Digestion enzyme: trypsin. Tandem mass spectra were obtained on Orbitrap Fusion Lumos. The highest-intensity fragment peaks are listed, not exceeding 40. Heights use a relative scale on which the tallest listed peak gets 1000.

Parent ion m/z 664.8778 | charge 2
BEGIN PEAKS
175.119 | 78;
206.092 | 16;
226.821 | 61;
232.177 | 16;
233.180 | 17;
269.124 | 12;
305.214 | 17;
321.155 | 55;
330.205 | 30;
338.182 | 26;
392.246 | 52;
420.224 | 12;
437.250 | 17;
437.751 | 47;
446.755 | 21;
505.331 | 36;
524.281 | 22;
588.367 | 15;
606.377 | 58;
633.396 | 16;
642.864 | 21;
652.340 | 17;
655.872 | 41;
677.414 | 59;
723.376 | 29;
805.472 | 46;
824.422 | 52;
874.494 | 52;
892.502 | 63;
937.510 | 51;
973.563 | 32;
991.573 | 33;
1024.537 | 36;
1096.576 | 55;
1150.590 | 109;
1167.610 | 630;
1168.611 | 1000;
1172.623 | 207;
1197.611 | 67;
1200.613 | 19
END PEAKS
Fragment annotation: y(1) at 175.119; b(6) at 892.502; b(4) at 677.414; b(3) at 606.377; y(2)-NH3 at 321.155; b(1) at 392.246; b(6)-H2O at 874.494; y(7) at 824.422; y(8) at 937.510; b(5) at 805.472; precursor-H2O++ at 655.872; b(2) at 505.331; b(7) at 991.573; b(7)-H2O at 973.563; y(6) at 723.376; y(2) at 338.182; y(4) at 524.281; y(5) at 652.340; y(3) at 437.250; cleaved tag at 305.214; b(3)-H2O at 588.367; y(3)-NH3 at 420.224
Hits:
- (+304.21)-SITAQSVYR (prob. 0.99)
Monoisotopic mass: 1327.7421 Da; Cleavages seen: 8 of 8; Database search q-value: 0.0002; Residues the ladder does not order: none